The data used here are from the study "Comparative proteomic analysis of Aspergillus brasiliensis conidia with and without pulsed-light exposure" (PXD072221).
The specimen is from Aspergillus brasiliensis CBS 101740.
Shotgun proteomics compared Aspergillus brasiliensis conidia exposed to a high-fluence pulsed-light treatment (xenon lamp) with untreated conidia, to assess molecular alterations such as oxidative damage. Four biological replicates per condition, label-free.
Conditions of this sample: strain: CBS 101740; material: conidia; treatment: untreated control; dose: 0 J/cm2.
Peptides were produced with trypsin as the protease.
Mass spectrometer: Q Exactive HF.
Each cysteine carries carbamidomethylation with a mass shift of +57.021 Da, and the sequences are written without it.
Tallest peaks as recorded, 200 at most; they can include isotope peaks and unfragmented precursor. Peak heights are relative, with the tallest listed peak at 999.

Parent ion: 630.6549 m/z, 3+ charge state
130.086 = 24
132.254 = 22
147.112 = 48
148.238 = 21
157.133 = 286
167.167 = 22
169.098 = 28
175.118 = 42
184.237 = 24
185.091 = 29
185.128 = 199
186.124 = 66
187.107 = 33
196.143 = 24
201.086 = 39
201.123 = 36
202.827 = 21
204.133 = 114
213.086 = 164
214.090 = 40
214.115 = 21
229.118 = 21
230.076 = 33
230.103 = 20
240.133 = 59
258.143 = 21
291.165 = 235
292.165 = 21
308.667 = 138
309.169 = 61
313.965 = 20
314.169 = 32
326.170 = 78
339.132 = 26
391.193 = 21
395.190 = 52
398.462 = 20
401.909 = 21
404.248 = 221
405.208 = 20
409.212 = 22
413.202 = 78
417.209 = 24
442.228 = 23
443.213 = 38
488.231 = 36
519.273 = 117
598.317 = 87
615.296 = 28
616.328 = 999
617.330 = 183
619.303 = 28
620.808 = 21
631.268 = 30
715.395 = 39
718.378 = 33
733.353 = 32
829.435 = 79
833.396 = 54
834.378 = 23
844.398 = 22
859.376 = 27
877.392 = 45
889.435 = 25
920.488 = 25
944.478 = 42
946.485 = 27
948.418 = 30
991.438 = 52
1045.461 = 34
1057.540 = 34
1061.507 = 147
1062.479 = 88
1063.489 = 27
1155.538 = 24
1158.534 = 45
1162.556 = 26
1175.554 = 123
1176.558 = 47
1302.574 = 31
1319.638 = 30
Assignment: LAEQKFDLDDVPDLSGK
Match confidence: firm, 99%
Modifications: none; Molecular formula: C83H132N20O30; Calculated mass: 1888.9418 Da; Error: +0.6 ppm; Share of listed intensity explained: 70%; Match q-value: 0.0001; Protein match: Retinol dehydrogenase 12 (ASPBRDRAFT_162852, A0A1L9U648); Position in protein: 19-35; Observed mass: 1888.943 Da; Stretches of unproven order: L1-A2, K5-D10
Labelled peaks: 147.112 (y1); 204.133 (y2); 291.165 (y3); 404.248 (y4); 519.273 (y5); 616.328 (y6); 308.667 (y6²⁺); 715.395 (y7); 185.128 (b2); 314.169 (b3); 442.228 (b4); 1175.554 (b10); 130.086 (y1-NH3); 186.124 (y2-H2O); 187.107 (y2-NH3); 598.317 (y6-H2O); 1155.538 (y11-H2O); 1158.534 (b10-NH3); 157.133 (a2); 185.091 (internal-PD-CO); 201.086 (internal-AE); 201.123 (internal-LS); 213.086 (internal-PD); 229.118 (internal-DL); 240.133 (internal-LSG-H2O); 258.143 (internal-LSG); 326.170 (internal-PDL); 391.193 (internal-KFD); 413.202 (internal-PDLS); 443.213 (internal-LDDV); 214.090 (internal-PD M+1); 309.169 (y6²⁺ M+1); 617.330 (y6 M+1); 1176.558 (b10 M+1)